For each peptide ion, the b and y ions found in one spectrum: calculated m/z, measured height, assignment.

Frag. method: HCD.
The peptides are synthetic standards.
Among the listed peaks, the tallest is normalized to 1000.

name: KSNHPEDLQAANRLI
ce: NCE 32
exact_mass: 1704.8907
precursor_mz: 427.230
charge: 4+
productMz: [132.102, 216.134, 234.122, 245.186, 347.169, 393.235, 401.287, 404.683, 461.225, 467.236, 487.911, 515.330, 525.254, 564.289, 586.367, 657.404, 693.331, 808.358, 921.442, 1049.501]
i: [264, 9, 9, 29, 72, 10, 110, 962, 718, 276, 25, 1000, 271, 16, 909, 490, 39, 163, 86, 10]
assignment: ["y1", "b2", "b4++", "y2", "b6++", "y7++", "y3", "b7++", "b8++", "b4", "b13+++", "y4", "b9++", "b5", "y5", "y6", "b6", "b7", "b8", "b9"]

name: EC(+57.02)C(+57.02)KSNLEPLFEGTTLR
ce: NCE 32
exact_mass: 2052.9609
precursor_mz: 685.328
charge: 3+
productMz: [175.119, 288.203, 290.081, 389.251, 390.144, 446.686, 450.111, 490.298, 517.287, 547.320, 559.734, 676.362, 779.281, 823.431, 892.365, 936.515, 962.966, 1021.408, 1033.568, 1162.610]
i: [183, 24, 52, 22, 21, 20, 31, 38, 336, 537, 22, 594, 47, 853, 61, 241, 137, 108, 1000, 46]
assignment: ["y1", "y2", "b2", "y3", "b6++", "b7++", "b3", "y4", "y9++", "y5", "b9++", "y6", "b6", "y7", "b7", "y8", "y16++", "b8", "y9", "y10"]

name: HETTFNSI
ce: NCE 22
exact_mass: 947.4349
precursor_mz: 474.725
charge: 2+
productMz: [110.071, 132.102, 219.134, 267.109, 308.640, 365.661, 409.177, 469.204, 616.273, 730.315, 817.348]
i: [85, 846, 652, 112, 107, 224, 446, 240, 560, 1000, 567]
assignment: ["imm. H", "y1", "y2", "b2", "b5++", "b6++", "b7++", "b4", "b5", "b6", "b7"]

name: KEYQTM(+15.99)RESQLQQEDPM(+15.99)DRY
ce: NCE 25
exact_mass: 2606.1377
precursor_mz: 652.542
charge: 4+
productMz: [182.081, 338.182, 349.152, 406.666, 433.200, 453.209, 470.894, 513.580, 535.216, 541.750, 556.267, 585.266, 599.281, 600.245, 637.623, 649.296, 697.297, 705.838, 769.867, 809.362, 812.324, 833.896, 898.418, 941.367, 955.931, 1069.426]
i: [209, 35, 740, 116, 48, 52, 86, 138, 75, 32, 125, 59, 146, 57, 45, 1000, 873, 945, 891, 52, 396, 321, 108, 243, 240, 180]
assignment: ["y1", "y2", "y5++", "y6++", "b10+++", "y3", "b11+++", "b12+++", "y8++", "b8++", "b13+++", "b9++", "b14+++", "y4", "b15+++", "b10++", "y5", "b11++", "b12++", "b19+++", "y6", "b13++", "b14++", "y7", "b15++", "y8"]

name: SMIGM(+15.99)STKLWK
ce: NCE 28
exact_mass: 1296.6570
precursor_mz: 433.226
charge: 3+
productMz: [147.113, 219.080, 333.192, 381.729, 446.276, 455.247, 483.758, 540.299, 574.371, 605.820, 675.419, 762.451, 909.486, 966.508]
i: [135, 201, 72, 18, 34, 113, 694, 1000, 12, 49, 44, 164, 24, 127]
assignment: ["y1", "b2", "y2", "y6++", "y3", "y7++", "y8++", "y9++", "y4", "y10++", "y5", "y6", "y7", "y8"]

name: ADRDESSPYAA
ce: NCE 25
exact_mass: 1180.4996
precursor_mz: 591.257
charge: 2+
productMz: [161.092, 187.071, 324.155, 343.172, 381.157, 421.208, 429.683, 458.199, 508.240, 511.215, 546.733, 587.242, 595.272, 674.274, 761.306, 858.359, 1021.422, 1092.459]
i: [647, 4, 28, 11, 37, 424, 940, 17, 42, 733, 1000, 50, 4, 72, 715, 11, 736, 32]
assignment: ["y2", "b2", "y3", "b3", "b7++", "y4", "b8++", "b4", "y5", "b9++", "b10++", "b5", "y6", "b6", "b7", "b8", "b9", "b10"]

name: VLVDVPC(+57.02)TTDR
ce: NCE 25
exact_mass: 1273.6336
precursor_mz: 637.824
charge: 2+
productMz: [175.119, 213.160, 290.146, 312.228, 375.166, 391.194, 424.700, 427.255, 482.214, 492.241, 526.324, 531.748, 588.290, 623.376, 652.272, 749.325, 783.407, 848.393, 884.455, 963.420, 1062.488, 1175.573]
i: [28, 438, 6, 75, 88, 7, 36, 325, 1, 11, 126, 56, 24, 3, 21, 1000, 1, 123, 2, 340, 352, 16]
assignment: ["y1", "b2", "y2", "b3", "y6++", "y3", "y7++", "b4", "y8++", "y4", "b5", "y9++", "y10++", "b6", "y5", "y6", "b7", "y7", "b8", "y8", "y9", "y10"]

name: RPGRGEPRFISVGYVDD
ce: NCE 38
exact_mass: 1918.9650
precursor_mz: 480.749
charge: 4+
productMz: [134.045, 234.146, 249.072, 254.161, 302.839, 311.183, 327.178, 351.862, 418.567, 451.590, 453.754, 470.597, 524.951, 557.974, 583.831, 596.316, 627.347, 653.348, 676.881, 705.392, 786.923]
i: [749, 16, 569, 22, 22, 21, 136, 14, 162, 89, 27, 931, 214, 34, 41, 146, 104, 68, 63, 1000, 184]
assignment: ["y1", "b4++", "y2", "b2", "b8+++", "b3", "b6++", "b9+++", "b11+++", "b12+++", "b8++", "b13+++", "b14+++", "b15+++", "b10++", "b16+++", "b11++", "b6", "b12++", "b13++", "b14++"]

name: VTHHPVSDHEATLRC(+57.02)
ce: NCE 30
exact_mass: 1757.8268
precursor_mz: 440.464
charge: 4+
productMz: [179.048, 201.123, 238.124, 286.651, 335.150, 336.185, 337.498, 338.182, 375.184, 380.512, 404.191, 428.872, 437.214, 443.714, 448.234, 474.558, 475.241, 475.569, 501.227, 505.744, 520.244, 544.743, 549.281, 553.927, 570.265, 572.294, 594.277, 605.784, 620.318, 642.804, 711.333, 749.361, 873.421, 886.420, 1001.447, 1088.479, 1187.547, 1284.600]
i: [62, 87, 32, 8, 95, 17, 58, 111, 8, 78, 25, 159, 50, 193, 142, 141, 136, 7, 35, 106, 269, 296, 385, 361, 13, 15, 159, 8, 593, 1000, 328, 269, 50, 65, 15, 73, 30, 25]
assignment: ["y1", "b2", "b4++", "b5++", "y2", "b6++", "b9+++", "b3", "y6++", "b10+++", "b11+++", "y11+++", "b8++", "y7++", "y3", "y12+++", "b4", "b13+++", "y8++", "b9++", "y13+++", "y9++", "y4", "y14+++", "b10++", "b5", "y10++", "b11++", "y5", "y11++", "y12++", "y6", "b8", "y7", "y8", "y9", "y10", "y11"]

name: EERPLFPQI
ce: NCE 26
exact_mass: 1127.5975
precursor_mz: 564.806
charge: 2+
productMz: [132.102, 260.160, 357.213, 435.229, 499.259, 504.282, 625.330, 772.399, 997.510]
i: [78, 45, 381, 94, 40, 52, 70, 1000, 126]
assignment: ["y1", "y2", "y3", "b7++", "b8++", "y4", "b5", "b6", "b8"]

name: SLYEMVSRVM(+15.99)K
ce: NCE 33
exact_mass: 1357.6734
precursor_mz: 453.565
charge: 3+
productMz: [147.113, 201.123, 294.148, 368.213, 433.733, 498.254, 549.318, 579.786, 636.350, 735.418, 866.459, 995.501]
i: [518, 532, 88, 75, 259, 221, 91, 275, 824, 821, 1000, 297]
assignment: ["y1", "b2", "y2", "y6++", "y7++", "y8++", "y4", "y9++", "y5", "y6", "y7", "y8"]